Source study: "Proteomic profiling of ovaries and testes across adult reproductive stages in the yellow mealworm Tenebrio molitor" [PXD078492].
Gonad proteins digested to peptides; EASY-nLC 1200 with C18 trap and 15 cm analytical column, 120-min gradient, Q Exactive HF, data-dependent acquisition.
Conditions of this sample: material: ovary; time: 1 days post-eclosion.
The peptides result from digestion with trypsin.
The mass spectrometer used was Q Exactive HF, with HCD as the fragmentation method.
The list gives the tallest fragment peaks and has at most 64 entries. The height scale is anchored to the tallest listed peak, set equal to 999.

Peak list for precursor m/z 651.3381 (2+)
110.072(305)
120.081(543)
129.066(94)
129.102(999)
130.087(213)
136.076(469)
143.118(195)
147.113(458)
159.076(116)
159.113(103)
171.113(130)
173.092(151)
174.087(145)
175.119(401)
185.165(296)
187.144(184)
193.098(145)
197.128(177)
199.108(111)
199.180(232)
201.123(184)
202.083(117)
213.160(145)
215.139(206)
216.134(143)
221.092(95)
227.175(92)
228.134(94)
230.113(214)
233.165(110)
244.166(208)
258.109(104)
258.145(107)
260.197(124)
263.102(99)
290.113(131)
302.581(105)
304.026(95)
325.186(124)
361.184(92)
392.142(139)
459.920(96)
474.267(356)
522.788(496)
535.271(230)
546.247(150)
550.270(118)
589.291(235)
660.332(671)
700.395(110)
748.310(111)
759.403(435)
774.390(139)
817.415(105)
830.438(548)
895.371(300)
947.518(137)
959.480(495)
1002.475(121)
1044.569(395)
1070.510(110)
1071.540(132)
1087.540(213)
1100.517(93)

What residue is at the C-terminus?
It is arginine (R).

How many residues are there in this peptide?
The peptide has 11 residues.

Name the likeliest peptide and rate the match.
LTQEAVADLE[Carbamidomethyl]R - 0.90

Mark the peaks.
y1: 175.119
a2: 187.144
b2-H2O: 197.128
b2: 215.139
b3-H2O: 325.186
y2: 361.184
y3: 474.267
y9-H2O²⁺: 535.271
y4: 589.291
y5: 660.332
y6: 759.403
y7: 830.438
y8: 959.480
y9-NH3: 1070.510
y9: 1087.540

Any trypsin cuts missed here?
None present.

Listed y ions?
y1, y2, y3, y4, y5, y6, y7, y8 and y9.

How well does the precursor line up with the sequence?
Taking 651.3384 as the calculated m/z, the error equals -0.5 ppm.